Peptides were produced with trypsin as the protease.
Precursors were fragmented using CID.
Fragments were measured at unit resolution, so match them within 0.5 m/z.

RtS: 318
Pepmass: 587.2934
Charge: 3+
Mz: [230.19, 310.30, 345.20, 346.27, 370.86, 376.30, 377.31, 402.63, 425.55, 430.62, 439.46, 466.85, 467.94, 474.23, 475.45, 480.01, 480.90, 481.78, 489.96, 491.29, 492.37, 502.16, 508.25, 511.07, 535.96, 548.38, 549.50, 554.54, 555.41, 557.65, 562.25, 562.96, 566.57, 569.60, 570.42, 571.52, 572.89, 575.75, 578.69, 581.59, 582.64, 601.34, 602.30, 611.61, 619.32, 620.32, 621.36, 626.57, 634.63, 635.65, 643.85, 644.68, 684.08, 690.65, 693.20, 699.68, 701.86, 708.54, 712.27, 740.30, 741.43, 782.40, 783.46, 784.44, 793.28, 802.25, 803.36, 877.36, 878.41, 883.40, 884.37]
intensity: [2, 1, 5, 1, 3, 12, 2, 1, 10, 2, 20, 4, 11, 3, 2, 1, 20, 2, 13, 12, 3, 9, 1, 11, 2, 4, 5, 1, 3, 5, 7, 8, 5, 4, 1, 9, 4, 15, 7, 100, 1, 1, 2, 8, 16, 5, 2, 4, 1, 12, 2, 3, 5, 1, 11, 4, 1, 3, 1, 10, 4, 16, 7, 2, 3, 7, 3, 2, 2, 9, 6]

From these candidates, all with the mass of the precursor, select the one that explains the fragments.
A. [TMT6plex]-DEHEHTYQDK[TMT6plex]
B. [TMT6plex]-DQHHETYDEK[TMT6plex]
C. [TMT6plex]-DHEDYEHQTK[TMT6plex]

Answer: A

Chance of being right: 0.99
Annotation:
prec-H2O^3 581.59
b6-H2O^2 480.90
b5^2 439.46
y3 619.32
y4 782.40
y7^2 575.75
b6^2 489.96
y2 491.29
y1 376.30
b9^2 693.20
y6^2 511.07
b4 740.30
b7^2 571.52
y5 883.40
y4 M+1 783.46
y5 M+1 884.37
y3 M+1 620.32
b1 345.20
b4 M+1 741.43
y9^2 708.54
y2 M+1 492.37
b5 877.36
y3-NH3 602.30
y1 M+1 377.31